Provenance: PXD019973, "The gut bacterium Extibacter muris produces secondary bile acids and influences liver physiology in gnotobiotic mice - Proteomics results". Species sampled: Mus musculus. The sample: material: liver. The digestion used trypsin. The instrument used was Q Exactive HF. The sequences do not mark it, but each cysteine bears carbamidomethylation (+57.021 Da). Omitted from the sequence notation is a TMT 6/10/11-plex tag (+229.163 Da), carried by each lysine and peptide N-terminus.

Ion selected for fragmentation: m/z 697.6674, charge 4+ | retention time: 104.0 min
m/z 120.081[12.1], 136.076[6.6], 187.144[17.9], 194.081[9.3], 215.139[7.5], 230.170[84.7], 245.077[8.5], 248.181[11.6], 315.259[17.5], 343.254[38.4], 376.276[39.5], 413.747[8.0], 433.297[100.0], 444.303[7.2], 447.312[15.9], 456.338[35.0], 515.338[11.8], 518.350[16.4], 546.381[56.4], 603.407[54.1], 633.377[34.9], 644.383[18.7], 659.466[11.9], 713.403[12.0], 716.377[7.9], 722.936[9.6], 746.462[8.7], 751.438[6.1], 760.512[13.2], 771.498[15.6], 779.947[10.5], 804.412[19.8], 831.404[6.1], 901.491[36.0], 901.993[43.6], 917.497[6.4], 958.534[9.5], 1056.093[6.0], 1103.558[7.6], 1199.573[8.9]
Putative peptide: IIFPAAEDKDQDLITIIGK (confidence 99%)
Modifications: only the fixed ones
Theoretical neutral mass: 2786.6402 Da
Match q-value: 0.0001
Source protein: Vigilin (Hdlbp, Q8VDJ3)
Organism: Mus musculus
Observed mass: 2786.640 Da
Residues the ladder does not order: P4-A5, A6-D10, Q11-D12
Interpreted peaks:
y1+ 376.276
y2+ 433.297
y3+ 546.381
y4+ 659.466
y5+ 760.512
b1+ 343.254
b2+ 456.338
b3+ 603.407
b5+ 771.498
b10++ 779.947
b12++ 901.491
b15-H2O++ 1056.093
a1+ 315.259
IT-CO internal 187.144
IT internal 215.139
ED internal 245.077
DKDQ internal 716.377
F immonium 120.081
cleaved tag 230.170
b12++ M+1 901.993